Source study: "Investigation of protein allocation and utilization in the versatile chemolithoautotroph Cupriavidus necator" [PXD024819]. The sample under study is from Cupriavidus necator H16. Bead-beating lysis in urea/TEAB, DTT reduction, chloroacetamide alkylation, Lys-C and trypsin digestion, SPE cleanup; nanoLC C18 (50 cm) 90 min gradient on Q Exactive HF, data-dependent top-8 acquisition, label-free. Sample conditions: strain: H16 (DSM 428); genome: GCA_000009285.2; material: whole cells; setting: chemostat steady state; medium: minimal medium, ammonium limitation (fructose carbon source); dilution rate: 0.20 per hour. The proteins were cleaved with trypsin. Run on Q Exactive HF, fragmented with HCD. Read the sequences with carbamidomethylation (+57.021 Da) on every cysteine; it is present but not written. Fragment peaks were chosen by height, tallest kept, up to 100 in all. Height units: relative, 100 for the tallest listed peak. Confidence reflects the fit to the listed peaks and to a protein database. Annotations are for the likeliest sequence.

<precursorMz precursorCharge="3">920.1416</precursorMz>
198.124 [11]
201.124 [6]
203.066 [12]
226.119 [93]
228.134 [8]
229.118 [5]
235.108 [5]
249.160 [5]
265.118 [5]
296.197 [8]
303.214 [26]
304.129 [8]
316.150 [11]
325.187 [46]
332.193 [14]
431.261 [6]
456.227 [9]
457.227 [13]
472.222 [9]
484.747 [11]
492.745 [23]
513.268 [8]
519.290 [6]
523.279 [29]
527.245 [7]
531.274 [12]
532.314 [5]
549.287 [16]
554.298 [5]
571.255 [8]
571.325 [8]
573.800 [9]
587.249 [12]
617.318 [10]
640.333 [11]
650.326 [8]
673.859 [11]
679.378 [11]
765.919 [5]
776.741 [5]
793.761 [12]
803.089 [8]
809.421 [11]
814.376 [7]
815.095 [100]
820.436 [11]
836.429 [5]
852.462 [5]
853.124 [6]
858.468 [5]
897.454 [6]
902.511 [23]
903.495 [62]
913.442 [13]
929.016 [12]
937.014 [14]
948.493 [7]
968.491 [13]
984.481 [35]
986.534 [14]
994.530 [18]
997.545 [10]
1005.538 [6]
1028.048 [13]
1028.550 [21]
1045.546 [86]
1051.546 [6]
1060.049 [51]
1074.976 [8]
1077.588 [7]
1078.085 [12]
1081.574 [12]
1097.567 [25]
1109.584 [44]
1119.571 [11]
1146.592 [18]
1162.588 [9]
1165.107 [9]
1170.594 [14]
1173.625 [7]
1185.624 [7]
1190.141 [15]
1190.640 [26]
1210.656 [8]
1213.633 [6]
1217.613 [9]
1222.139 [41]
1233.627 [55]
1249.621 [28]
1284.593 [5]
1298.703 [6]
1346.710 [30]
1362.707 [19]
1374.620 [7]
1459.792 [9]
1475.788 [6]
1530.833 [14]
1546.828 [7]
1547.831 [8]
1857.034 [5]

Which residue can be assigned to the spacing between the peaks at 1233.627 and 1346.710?
With a residue mass of 113.084, leucine or isoleucine (L/I) matches the gap of 113.083.

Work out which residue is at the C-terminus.
Lysine (K)

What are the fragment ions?
m/z 303.214: y2
m/z 519.290: y4
m/z 650.326: y5
m/z 820.436: y7
m/z 948.493: y8
m/z 1045.546: y9
m/z 523.279: y9(2+)
m/z 1146.592: y10
m/z 573.800: y10(2+)
m/z 1233.627: y11
m/z 617.318: y11(2+)
m/z 1346.710: y12
m/z 673.859: y12(2+)
m/z 1459.792: y13
m/z 1530.833: y14
m/z 765.919: y14(2+)
m/z 1857.034: y18
m/z 929.016: y18(2+)
m/z 986.534: y19(2+)
m/z 1060.049: y20(2+)
m/z 1109.584: y21(2+)
m/z 1222.139: y23(2+)
m/z 815.095: y23(3+)
m/z 203.066: b2
m/z 316.150: b3
m/z 640.333: b6
m/z 1028.048: y20-CH4SO(2+)
m/z 1077.588: y21-CH4SO(2+)
m/z 1165.107: y22-NH3(2+)
m/z 1190.141: y23-CH4SO(2+)
m/z 1213.633: y23-NH3(2+)
m/z 228.134: internal-GLG
m/z 325.187: internal-PQV
m/z 472.222: internal-PQVM[+15.9949]
m/z 587.249: internal-PQVM[+15.9949]N[+0.9840]
m/z 1028.550: y20-CH4SO(2+) M+1
m/z 1078.085: y21-CH4SO(2+) M+1
m/z 1190.640: y23-CH4SO(2+) M+1

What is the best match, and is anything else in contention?
SDIPQVM[+15.9949]N[+0.9840]GLGVAIISTPQGLMTDRK (very high, 99%)